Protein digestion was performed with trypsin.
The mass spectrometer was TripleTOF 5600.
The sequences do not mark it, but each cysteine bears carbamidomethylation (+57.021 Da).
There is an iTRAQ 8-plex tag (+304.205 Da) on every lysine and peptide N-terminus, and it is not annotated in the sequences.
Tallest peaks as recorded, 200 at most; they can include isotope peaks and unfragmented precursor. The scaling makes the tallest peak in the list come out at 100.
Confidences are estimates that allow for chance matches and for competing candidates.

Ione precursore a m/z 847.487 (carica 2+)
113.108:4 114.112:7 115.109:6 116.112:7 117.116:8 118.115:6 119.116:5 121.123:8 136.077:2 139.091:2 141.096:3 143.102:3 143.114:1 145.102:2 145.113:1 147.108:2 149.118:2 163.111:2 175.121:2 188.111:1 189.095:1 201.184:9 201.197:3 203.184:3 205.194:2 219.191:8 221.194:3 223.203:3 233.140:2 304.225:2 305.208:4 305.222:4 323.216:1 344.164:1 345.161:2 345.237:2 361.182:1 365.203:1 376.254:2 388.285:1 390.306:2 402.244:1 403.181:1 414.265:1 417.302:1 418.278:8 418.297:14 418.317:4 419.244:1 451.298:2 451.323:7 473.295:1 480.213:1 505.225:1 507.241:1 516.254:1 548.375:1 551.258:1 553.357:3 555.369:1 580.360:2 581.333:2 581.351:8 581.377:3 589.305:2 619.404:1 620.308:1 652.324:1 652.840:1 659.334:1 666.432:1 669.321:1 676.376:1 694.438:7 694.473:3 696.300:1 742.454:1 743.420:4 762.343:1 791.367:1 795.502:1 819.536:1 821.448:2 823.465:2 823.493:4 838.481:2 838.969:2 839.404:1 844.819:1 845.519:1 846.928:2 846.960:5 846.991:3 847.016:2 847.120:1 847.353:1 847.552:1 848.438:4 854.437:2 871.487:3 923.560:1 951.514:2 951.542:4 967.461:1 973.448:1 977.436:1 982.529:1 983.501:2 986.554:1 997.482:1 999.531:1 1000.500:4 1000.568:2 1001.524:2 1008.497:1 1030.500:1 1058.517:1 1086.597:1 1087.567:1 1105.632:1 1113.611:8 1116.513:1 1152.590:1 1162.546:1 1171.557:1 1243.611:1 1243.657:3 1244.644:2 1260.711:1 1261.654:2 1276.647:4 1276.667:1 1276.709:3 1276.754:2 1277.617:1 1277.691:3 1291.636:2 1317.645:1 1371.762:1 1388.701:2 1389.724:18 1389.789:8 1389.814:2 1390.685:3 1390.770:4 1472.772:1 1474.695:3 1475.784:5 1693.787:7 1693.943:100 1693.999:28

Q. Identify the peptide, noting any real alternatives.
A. LYIEQYEK
Estimated confidence: very high

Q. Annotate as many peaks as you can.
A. reporter ion 113.11, reporter ion 114.11, reporter ion 115.11, reporter ion 116.11, reporter ion 117.12, reporter ion 118.12, reporter ion 119.12, reporter ion 121.12, Y immonium 136.08, a1 390.31, b1 418.30, y1 451.32, a2 553.36, y2 580.36, b2 581.35, b3 694.44, y3 743.42, b4 823.49, precursor-H2O^2 838.48, precursor-NH3^2 838.97, y4 871.49, b5 951.54, y5-H2O 982.53, y5-NH3 983.50, y6 1113.61, b7 1243.66, y7 1276.67

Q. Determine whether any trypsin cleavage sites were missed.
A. No, none.

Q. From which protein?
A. phosphoglucomutase (alpha-D-glucose-1,6-bisphosphate-dependent) (Ahy_A05g022320, A0A444Z2W0), residues 536 to 543.

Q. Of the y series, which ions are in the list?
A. y1, y2, y3, y4, y6 and y7.